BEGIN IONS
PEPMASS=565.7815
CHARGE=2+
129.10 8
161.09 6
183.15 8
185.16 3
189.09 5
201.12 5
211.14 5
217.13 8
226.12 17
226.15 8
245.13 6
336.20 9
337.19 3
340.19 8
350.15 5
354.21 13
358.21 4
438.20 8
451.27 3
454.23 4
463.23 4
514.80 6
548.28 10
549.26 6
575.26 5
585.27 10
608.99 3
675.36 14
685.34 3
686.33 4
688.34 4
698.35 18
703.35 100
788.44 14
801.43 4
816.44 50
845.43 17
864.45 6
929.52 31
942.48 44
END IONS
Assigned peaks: 454.23 = y4; 585.27 = y5; 698.35 = y6; 845.43 = y7; 942.48 = y8; 189.09 = b2; 129.10 = y1-H2O; 463.23 = y8-NH3 2+; 161.09 = a2; 358.21 = int(PFI)
Suggested sequence: TSPFIMGSYK, 99%
Formula: C52H79N11O15S
Monoisotopic mass: 1129.5478 Da
Explained intensity: 24%
Bonds covered: 5 of 9
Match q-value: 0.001
Protein match: Myb protein isoform X6 (LOC113499714, A0A7E5W624)
Position in protein: 717-726
Protein's organism: Trichoplusia ni

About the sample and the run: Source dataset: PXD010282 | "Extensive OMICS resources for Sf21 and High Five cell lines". Species listed for the study: Spodoptera frugiperda and Trichoplusia ni. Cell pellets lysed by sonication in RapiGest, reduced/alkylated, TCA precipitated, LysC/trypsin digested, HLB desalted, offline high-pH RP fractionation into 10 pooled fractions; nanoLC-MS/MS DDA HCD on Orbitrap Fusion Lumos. Conditions of this sample: strain: High Five; material: cells; extract: tryptic peptides, high pH reversed-phase prefractionated; method: MaxQuant Andromeda peak list, HCD FTMS. Digest: trypsin. Multiply charged fragments may be listed at their singly charged m/z, since the data were charge-deconvoluted.